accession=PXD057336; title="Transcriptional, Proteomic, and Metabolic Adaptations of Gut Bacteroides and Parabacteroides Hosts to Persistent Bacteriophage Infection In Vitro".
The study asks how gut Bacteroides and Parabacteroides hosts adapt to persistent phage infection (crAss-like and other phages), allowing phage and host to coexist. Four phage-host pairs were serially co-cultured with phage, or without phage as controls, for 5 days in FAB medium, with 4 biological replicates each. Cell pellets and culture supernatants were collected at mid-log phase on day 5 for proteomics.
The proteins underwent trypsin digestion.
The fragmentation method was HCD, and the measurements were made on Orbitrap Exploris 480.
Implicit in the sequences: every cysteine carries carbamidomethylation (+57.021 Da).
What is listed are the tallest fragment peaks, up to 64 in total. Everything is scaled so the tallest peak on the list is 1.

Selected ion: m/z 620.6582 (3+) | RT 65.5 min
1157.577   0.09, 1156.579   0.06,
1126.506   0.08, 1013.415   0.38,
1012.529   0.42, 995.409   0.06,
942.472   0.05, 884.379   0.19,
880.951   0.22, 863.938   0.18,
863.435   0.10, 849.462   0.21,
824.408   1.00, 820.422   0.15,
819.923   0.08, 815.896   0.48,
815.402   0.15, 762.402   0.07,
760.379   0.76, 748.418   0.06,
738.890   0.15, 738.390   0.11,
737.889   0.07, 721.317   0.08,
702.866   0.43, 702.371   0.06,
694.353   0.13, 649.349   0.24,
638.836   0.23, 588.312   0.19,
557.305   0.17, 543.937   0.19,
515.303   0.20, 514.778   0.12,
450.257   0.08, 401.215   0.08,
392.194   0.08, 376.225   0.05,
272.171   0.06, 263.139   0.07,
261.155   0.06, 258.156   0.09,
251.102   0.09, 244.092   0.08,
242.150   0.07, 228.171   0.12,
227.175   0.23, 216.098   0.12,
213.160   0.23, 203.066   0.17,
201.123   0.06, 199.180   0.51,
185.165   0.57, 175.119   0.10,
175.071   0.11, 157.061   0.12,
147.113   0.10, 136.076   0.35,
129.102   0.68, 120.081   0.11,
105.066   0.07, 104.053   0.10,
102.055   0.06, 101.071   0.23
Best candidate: VLQDQTFEVLGDSRPR - 99%
Chemical formula: C80H130N24O27 | Theoretical neutral mass: 1858.9537 Da | Error: -0.5 ppm | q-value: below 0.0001 | Residues the ladder does not order: V9-D12, S13-R14
Assignments: {"y_1": 175.119, "y_2": 272.171, "y_4": 515.303, "y_4^2": 258.156, "y_8^2": 450.257, "y_9^2": 514.778, "y_10^2": 588.312, "y_11^2": 638.836, "y_12^2": 702.866, "y_13^2": 760.379, "y_14^2": 824.408, "y_15^2": 880.951, "b_2": 213.160, "y_12-NH3^2": 694.353, "y_14-NH3^2": 815.896, "b_10-NH3": 1156.579, "a_2": 185.165, "int(DS-CO)": 175.071, "int(DS)": 203.066, "int(QD-CO)": 216.098, "int(LQ)": 242.150, "int(QD)": 244.092, "imm(Q)": 101.071, "imm(E)": 102.055, "imm(F)": 120.081, "b_10-NH3 iso1": 1157.577}